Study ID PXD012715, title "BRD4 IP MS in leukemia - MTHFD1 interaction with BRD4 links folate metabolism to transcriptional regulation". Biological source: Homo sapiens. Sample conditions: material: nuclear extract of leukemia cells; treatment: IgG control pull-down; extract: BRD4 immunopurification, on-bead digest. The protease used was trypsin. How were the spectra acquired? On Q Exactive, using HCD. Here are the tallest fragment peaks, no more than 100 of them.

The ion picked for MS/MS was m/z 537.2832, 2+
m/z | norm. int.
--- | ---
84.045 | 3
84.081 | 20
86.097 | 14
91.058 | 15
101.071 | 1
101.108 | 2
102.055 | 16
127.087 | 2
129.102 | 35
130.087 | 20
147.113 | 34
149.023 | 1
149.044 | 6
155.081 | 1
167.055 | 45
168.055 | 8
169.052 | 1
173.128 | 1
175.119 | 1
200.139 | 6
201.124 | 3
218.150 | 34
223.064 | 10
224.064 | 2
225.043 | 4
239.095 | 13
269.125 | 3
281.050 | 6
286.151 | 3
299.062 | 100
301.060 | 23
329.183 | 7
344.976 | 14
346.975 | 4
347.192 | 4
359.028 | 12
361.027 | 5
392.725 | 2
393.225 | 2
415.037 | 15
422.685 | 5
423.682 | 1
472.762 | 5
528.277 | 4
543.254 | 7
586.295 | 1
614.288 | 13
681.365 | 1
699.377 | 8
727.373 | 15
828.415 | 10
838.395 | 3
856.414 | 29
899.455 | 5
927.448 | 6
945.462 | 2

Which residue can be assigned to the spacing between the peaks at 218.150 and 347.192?
The gap comes to 129.042. The residue that fits is glutamate (E), residue mass 129.043.

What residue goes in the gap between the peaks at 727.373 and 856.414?
Measured gap 129.041 versus residue mass 129.043: a match to glutamate (E).

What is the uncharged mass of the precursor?
1072.552 Da, obtained as 2 × (m/z − 1.00728).

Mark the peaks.
- 147.113: y(1)
- 218.150: y(2)
- 347.192: y(3)
- 472.762: y(8)^2+
- 286.151: b(2)
- 543.254: b(4)
- 614.288: b(5)
- 727.373: b(6)
- 856.414: b(7)
- 927.448: b(8)
- 129.102: y(1)-H2O
- 130.087: y(1)-NH3
- 200.139: y(2)-H2O
- 201.124: y(2)-NH3
- 329.183: y(3)-H2O
- 269.125: b(2)-NH3
- 102.055: a(1)
- 586.295: a(5)
- 699.377: a(6)
- 828.415: a(7)
- 899.455: a(8)
- 528.277: prec-H2O^2+
- 84.045: Imm-E-H2O
- 84.081: Imm-K-NH3
- 86.097: Imm-L/I
- 101.071: Imm-Q
- 101.108: Imm-K

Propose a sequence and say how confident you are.
ERQEALEAK - very strong

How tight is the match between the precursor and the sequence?
Referenced to the computed m/z of 537.2829, the error is +0.5 ppm.